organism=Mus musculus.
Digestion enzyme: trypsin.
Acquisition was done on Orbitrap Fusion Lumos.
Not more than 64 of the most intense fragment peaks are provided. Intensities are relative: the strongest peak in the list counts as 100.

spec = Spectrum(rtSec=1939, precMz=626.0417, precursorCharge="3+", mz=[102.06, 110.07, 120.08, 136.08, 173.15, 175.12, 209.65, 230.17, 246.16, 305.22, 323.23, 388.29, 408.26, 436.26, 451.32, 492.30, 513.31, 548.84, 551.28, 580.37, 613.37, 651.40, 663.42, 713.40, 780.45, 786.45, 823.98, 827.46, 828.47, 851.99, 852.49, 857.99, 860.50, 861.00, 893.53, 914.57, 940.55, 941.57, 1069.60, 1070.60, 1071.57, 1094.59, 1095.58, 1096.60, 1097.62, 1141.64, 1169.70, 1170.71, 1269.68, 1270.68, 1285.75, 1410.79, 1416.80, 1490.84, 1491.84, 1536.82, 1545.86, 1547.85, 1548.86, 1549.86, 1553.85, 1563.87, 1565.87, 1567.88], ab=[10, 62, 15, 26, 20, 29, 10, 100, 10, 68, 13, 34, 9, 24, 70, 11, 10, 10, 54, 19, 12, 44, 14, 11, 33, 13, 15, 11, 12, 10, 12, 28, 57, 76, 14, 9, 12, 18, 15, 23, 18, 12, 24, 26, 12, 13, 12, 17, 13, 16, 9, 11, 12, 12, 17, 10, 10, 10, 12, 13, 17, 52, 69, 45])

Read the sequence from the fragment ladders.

The 3+ precursor ion, m/z 626.0417, has neutral mass 1875.103 Da.

Reading the y ions from the C-terminus, with water plus a proton (19.018) as the start:
y1 451.32: +432.30 = K(+304.21)
y2 580.37: +129.05 = E
y3 651.40: +71.03 = A
y4 780.45: +129.05 = E
y5 893.53: +113.08 = L/I
Last y -> MH+ (whole peptide): 982.58 = a gap, left open

b series read N-terminus first; origin at a proton (1.007):
b1 436.26: +435.25 = M with the terminal +304.21
b2 551.28: +115.02 = D

From b 551.28, y 893.53 and the neutral mass: 432.31 = K(+304.21)

The match is the peptide [+304.2071]-MDK[+304.2071]LEAEK[+304.2071]. Its calculated mass is 1875.096 Da. Caveat: nothing in these steps tells L from I.

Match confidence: near certain
Identified fragments:
451.32,y(1)
305.22,cleaved tag
551.28,b(2)
651.40,y(3)
780.45,y(4)
436.26,b(1)
580.37,y(2)
663.42,y(6)(2+)
893.53,y(5)
613.37,b(5)(2+)
492.30,b(3)(2+)
713.40,b(7)(2+)
548.84,b(4)(2+)
102.06,Imm-E
408.26,a(1)